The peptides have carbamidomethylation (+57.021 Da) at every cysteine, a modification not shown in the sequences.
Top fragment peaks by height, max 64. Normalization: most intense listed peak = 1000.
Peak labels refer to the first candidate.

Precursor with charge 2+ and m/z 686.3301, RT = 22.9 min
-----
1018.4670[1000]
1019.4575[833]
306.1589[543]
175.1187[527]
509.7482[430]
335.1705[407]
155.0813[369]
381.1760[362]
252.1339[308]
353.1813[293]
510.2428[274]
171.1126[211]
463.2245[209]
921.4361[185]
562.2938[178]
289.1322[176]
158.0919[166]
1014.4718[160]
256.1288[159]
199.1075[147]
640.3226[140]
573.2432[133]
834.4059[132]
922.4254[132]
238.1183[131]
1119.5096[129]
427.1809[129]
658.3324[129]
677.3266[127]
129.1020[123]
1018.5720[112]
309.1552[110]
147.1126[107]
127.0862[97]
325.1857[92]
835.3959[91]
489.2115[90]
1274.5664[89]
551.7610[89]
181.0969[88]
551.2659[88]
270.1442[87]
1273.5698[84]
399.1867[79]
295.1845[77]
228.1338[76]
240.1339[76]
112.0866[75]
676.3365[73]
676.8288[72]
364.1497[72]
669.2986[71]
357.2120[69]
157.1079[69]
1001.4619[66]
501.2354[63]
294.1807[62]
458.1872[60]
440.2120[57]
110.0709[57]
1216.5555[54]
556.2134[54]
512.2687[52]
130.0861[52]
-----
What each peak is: imm. R-NH3 112.0866 | a2 127.0862 | b2 155.0813 | y1-H2O 157.1079 | y1-NH3 158.0919 | internal-PT-CO 171.1126 | y1 175.1187 | internal-PT-H2O 181.0969 | internal-PT 199.1075 | internal-GPT-H2O 238.1183 | b3 252.1339 | internal-GPT 256.1288 | a4 325.1857 | b4-H2O 335.1705 | b4 353.1813 | y8-NH3^2 381.1760 | internal-PTPSG 440.2120 | internal-PSGTN(deam) 458.1872 | y5 463.2245 | y11-H2O^2 501.2354 | y11^2 510.2428 | y12-H2O^2 551.7610 | y6 562.2938 | y7 677.3266 | y9 835.3959 | y10 922.4254 | y11-H2O 1001.4619
Proposed peptide: PGPTPSGTN(deam)VGSSGR (confidence 0.99)
Precursor error: +2.2 ppm | Explained intensity: 45% | Bonds covered: 9 of 14 | Species: Homo sapiens | Precursor neutral mass: 1370.646 Da

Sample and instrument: The material is from Homo sapiens. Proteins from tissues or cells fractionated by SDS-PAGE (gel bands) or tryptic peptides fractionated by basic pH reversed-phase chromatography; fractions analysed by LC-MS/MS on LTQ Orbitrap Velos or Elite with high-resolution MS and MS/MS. Sample conditions: clinical group: histologically normal; time: adult; material: CD8+ T cells; extract: basic reversed-phase peptide fractionation; method: basic reversed-phase fractionation, LTQ Orbitrap Elite; fraction: 16. Digestion: trypsin. The experiment used HCD for fragmentation.